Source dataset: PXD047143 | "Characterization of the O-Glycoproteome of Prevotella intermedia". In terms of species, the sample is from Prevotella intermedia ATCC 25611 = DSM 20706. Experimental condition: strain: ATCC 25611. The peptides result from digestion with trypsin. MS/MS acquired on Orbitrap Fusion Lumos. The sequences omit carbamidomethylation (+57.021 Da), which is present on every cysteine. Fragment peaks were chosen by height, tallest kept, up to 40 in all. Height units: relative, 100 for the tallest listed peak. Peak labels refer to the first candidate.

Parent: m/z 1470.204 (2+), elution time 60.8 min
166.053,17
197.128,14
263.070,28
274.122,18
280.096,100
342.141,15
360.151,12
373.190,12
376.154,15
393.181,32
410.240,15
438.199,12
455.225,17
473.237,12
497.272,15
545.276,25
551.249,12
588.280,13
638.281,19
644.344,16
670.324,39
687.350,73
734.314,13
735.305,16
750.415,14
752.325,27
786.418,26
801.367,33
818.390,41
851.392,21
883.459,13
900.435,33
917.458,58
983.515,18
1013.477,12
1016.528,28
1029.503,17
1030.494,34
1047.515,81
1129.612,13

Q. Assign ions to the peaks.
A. y2 (280.096), y10 (1047.515), b7 (687.350), b9 (917.458), b8 (818.390), b7-NH3 (670.324), y10-NH3 (1030.494), b8-NH3 (801.367), b9-NH3 (900.435), y3 (393.181), b10 (1016.528), y2-NH3 (263.070), y7 (752.325), y8 (851.392), y6 (638.281), b3 (274.122), y10-CH4SO (983.515), y10-H2O (1029.503), y1 (166.053), y7-NH3 (735.305), PVVN internal (410.240), PVVNS internal (497.272), y3-NH3 (376.154), PV internal (197.128), y7-H2O (734.314), b11 (1129.612), y5 (551.249), b4 (373.190), NSGT internal (360.151)

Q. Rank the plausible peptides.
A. AAMVSNLMVVLCSESATQPVVNSGTLNM[Oxidation]
Match probability: 99%

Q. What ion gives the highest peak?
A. At m/z 280.096: y2, corresponding to the last 2 residues (NM), charge 1+.